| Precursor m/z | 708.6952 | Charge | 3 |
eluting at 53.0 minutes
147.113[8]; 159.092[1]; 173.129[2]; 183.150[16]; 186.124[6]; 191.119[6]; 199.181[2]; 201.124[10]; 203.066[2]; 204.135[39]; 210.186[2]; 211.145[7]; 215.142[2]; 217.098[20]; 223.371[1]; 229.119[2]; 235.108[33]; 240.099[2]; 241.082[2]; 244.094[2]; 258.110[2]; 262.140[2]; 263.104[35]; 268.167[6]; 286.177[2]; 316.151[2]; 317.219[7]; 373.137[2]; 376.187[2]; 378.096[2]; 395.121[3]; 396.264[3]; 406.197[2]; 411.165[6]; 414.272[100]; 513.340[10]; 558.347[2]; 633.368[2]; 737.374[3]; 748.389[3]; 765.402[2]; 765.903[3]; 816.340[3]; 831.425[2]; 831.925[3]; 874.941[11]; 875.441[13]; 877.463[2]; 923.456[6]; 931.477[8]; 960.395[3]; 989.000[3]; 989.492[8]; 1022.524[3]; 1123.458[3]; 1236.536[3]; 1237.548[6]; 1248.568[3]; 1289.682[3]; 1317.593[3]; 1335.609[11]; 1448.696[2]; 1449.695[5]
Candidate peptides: {"FDLSDQEQDKEYLVPIGK": "99%"}
PTMs: none
Molecular formula: C95H146N22O33
Calculated monoisotopic mass: 2123.0423 Da
Precursor mass error: +10.1 ppm
Cleavages seen: 9 of 17
Taxon: Dictyostelium discoideum
Precursor neutral mass: 2123.064 Da
Order not fixed by the main ion series: D5-L13
Ion assignments:
  414.272 y(4)
  204.135 y(2)
  263.104 b(2)
  235.108 a(2)
  183.150 int(PI-CO)
  875.441 y(15)²⁺+i
  874.941 y(15)²⁺
  513.340 y(5)
  201.124 int(LS)
  147.113 y(1)
  931.477 y(16)²⁺
  211.145 int(PI)
  317.219 y(3)
  186.124 y(2)-H2O
  268.167 int(PIG)
  831.925 y(14)²⁺+i
  765.903 y(13)-NH3²⁺+i
  396.264 y(4)-H2O
  989.000 y(17)²⁺
  373.137 int(DQE)
  765.402 y(13)-NH3²⁺
  173.129 int(LS-CO)
  831.425 y(14)²⁺
  244.094 int(DQ)
  316.151 int(DLS)
  203.066 int(SD)
  229.119 int(DL)
  376.187 b(3)
  258.110 int(QE)
  406.197 int(EYL)
  240.099 int(QE-H2O)

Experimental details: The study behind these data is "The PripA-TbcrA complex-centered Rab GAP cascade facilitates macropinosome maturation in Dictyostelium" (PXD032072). The origin of the sample is Dictyostelium discoideum. The sample was digested using trypsin. Spectra from Q Exactive, fragmentation method HCD.